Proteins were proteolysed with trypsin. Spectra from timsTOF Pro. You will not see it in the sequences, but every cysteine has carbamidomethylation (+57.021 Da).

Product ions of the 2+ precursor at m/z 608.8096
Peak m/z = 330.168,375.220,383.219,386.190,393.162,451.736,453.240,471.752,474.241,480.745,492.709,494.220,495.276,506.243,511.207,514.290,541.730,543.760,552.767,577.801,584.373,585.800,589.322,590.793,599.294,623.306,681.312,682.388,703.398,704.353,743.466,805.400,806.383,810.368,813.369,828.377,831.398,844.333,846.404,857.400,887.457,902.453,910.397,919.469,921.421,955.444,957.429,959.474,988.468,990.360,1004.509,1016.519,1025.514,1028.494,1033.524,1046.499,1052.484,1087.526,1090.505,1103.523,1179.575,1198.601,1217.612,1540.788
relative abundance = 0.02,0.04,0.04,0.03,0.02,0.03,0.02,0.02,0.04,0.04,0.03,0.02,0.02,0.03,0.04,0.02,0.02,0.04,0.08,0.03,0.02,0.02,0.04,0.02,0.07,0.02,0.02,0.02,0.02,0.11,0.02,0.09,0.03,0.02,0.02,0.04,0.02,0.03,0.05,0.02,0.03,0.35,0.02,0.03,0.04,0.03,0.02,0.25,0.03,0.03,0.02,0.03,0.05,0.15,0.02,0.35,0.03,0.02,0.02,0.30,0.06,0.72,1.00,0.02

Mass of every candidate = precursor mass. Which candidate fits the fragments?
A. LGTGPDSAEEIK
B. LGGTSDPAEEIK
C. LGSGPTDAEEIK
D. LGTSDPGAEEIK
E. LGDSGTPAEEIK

LGSGPTDAEEIK, choice C. Matched ions (b and y): 5 for A, 5 for B, 9 for C, 5 for D and 5 for E.

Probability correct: 99%
Peaks accounted for: {"451.736": "y8++", "543.760": "y11-NH3++", "589.322": "y5", "704.353": "y6", "805.400": "y7", "810.368": "b9-H2O", "828.377": "b9", "902.453": "y8", "957.429": "b10", "959.474": "y9", "1028.494": "y10-H2O", "1046.499": "y10", "1052.484": "b11-H2O", "1103.523": "y11"}